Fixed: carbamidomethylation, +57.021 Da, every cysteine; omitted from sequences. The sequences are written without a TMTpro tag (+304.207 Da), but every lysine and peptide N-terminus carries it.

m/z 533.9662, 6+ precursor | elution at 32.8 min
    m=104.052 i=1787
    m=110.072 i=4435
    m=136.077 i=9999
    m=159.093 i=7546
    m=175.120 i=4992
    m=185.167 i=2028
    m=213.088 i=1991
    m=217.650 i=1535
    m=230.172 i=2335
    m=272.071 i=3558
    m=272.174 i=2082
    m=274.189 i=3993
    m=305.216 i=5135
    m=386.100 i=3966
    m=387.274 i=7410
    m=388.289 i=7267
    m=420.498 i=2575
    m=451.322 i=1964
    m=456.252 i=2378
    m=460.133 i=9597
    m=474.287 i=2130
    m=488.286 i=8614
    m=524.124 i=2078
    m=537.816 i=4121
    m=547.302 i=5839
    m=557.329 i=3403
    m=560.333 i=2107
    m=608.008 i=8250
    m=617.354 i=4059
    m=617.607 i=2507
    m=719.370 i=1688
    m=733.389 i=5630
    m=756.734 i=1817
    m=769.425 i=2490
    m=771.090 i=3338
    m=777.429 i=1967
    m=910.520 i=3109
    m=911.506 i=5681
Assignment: RGQTVEVLERPHDKPDWCLVR (90%)
Calculated mass: 3197.7377 Da; Intensity explained: 47%; Protein match: Triple functional domain protein (Trio, Q0KL02); Protein's organism: Mus musculus
Labelled peaks: Imm-H at 110.072, Imm-W at 159.093, y1 at 175.120, internal PD at 213.088, y2 at 274.189, cleaved tag at 305.216, y3 at 387.274, b6++ at 488.286, b7++ at 537.816, y4 at 547.302, b13+++ at 608.008, y5 at 733.389, b13++ at 911.506

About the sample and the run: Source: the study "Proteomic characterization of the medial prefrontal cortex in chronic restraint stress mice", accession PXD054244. Sample organism: Mus musculus. Conditions of this sample: material: medial prefrontal cortex. Proteins were cut into peptides with trypsin. Instrument | Orbitrap Fusion Lumos.